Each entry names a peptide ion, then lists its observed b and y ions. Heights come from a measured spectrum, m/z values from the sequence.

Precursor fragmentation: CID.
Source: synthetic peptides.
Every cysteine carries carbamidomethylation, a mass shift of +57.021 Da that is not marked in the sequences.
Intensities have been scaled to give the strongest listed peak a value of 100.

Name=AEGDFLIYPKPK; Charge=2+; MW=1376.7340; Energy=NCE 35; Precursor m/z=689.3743
    1177.662=12 y10
    1134.583=5 b10
    1120.640=3 y9
    1006.488=13 b9
    1005.613=22 y8
    909.435=16 b8
    858.545=30 y7
    746.372=43 b7
    745.461=56 y6
    653.856=9 y11++
    633.288=59 b6
    632.377=100 y5
    616.322=2 b11++
    589.334=37 y10++
    567.795=2 b10++
    560.824=6 y9++
    520.204=7 b5
    469.313=41 y4
    429.776=2 y7++
    373.135=9 b4
    372.261=5 y3
    258.108=2 b3
    244.166=10 y2
    201.087=1 b2

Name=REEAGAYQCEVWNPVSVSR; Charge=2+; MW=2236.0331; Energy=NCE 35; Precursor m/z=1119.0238
    1975.897=7 b17
    1951.897=23 y17
    1876.828=7 b16
    1822.854=55 y16
    1789.796=23 b15
    1751.817=14 y15
    1694.796=11 y14
    1690.728=2 b14
    1623.758=20 y13
    1593.675=100 b13
    1479.632=50 b12
    1460.695=16 y12
    1332.636=20 y11
    1293.553=50 b11
    1194.484=86 b10
    1172.606=23 y10
    1065.442=34 b9
    1043.563=86 y9
    1040.973=2 y18++
    988.452=2 b17++
    944.495=36 y8
    905.411=27 b8
    845.868=11 b14++
    797.341=7 b13++
    777.353=16 b7
    758.416=23 y7
    740.320=7 b12++
    647.280=2 b11++
    644.373=50 y6
    614.289=14 b6
    597.746=7 b10++
    586.807=5 y10++
    547.320=2 y5
    543.252=7 b5
    486.231=5 b4
    448.251=7 y4
    415.194=14 b3
    361.219=2 y3

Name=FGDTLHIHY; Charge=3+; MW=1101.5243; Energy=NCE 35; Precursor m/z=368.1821
    569.283=4 y4
    478.235=100 y8++
    461.233=14 b8++
    449.725=14 y7++
    432.224=3 y3
    421.172=1 b4
    392.211=8 y6++
    336.161=2 b6++
    320.124=2 b3
    285.145=4 y4++
    205.097=3 b2
    182.081=5 y1

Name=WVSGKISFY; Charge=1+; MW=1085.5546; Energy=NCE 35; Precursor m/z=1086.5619
    905.488=100 b8
    900.483=2 y8
    801.414=34 y7
    758.420=29 b7
    714.382=10 y6
    671.388=66 b6
    657.361=5 y5
    558.303=22 b5
    430.208=2 b4
    373.187=3 b3

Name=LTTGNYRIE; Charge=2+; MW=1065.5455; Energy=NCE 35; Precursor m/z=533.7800
    953.469=7 y8
    919.500=12 b8
    852.421=100 y7
    806.416=13 b7
    751.373=35 y6
    694.352=31 y5
    650.314=7 b6
    580.309=22 y4
    487.251=12 b5
    477.238=26 y8++
    460.253=17 b8++
    426.714=61 y7++
    417.246=86 y3
    403.711=5 b7++
    376.190=3 y6++
    373.208=4 b4
    347.680=7 y5++
    316.187=2 b3
    290.658=2 y4++
    261.145=8 y2
    215.139=19 b2

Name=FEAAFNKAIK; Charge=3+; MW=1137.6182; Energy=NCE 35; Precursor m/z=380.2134
    720.440=1 y6
    496.764=14 b9++
    431.761=100 y8++
    396.242=4 y7++
    360.724=4 y6++
    348.155=2 b3
    331.234=2 y3
    277.118=17 b2
    147.113=2 y1

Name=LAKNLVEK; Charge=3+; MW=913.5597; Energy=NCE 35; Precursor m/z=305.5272
    602.351=2 y5
    540.350=4 b5
    488.308=1 y4
    427.266=4 b4
    401.245=100 y7++
    384.734=10 b7++
    375.224=15 y3
    365.727=33 y6++
    320.213=7 b6++
    276.155=24 y2
    270.679=5 b5++
    244.658=3 y4++
    188.116=2 y3++
    185.128=8 b2
    157.115=7 b3++
    147.113=8 y1

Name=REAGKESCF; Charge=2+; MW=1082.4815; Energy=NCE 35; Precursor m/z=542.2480
    927.388=3 y8
    918.410=5 b8
    798.345=5 y7
    758.379=24 b7
    727.308=8 y6
    671.347=62 b6
    670.286=3 y5
    542.192=6 y4
    464.197=53 y8++
    459.709=100 b8++
    414.210=26 b4
    413.149=21 y3
    379.693=12 b7++
    364.158=6 y6++
    357.188=14 b3
    336.177=8 b6++
    326.117=26 y2
    286.151=9 b2
    166.086=3 y1